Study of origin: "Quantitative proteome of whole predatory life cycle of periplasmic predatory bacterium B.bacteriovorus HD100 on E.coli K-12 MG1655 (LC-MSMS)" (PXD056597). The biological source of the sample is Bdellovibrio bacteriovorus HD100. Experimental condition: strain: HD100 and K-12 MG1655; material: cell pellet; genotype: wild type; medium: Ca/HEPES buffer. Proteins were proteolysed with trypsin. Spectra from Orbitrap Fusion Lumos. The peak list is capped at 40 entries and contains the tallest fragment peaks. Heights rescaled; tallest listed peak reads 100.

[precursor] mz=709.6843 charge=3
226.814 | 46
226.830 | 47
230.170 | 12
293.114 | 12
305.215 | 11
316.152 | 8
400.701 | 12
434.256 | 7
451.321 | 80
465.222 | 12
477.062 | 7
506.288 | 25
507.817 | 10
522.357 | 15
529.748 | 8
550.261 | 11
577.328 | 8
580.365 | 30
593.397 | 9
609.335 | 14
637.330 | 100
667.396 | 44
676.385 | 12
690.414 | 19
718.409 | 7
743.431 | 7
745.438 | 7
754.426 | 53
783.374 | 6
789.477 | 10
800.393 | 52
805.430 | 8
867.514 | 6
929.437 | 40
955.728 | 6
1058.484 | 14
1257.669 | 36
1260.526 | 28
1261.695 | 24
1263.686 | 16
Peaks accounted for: 451.321 = y1 | 580.365 = y2 | 667.396 = y3 | 754.426 = y4 | 867.514 = y5 | 434.256 = y5^2 | 506.288 = b2 | 637.330 = b3 | 800.393 = b4 | 929.437 = b5 | 1058.484 = b6 | 1260.526 = b8 | 783.374 = b4-NH3 | 609.335 = a3 | 293.114 = int YE | 316.152 = int SDL | 305.215 = intact tag
Putative peptide: (+304.21)-SNMYEESDLSSEK(+304.21), probability 0.99
PTMs: a TMTpro tag on the N-terminus and a TMTpro tag on K13
Theoretical neutral mass: 2126.0335 Da
Mass error: -1.1 ppm
Share of listed intensity explained: 61%
Cleavages seen: 10 of 12
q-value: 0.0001
From protein: Uncharacterized protein (Bd0462, Q6MQK4)
Residues: 314-326
Organism: Bdellovibrio bacteriovorus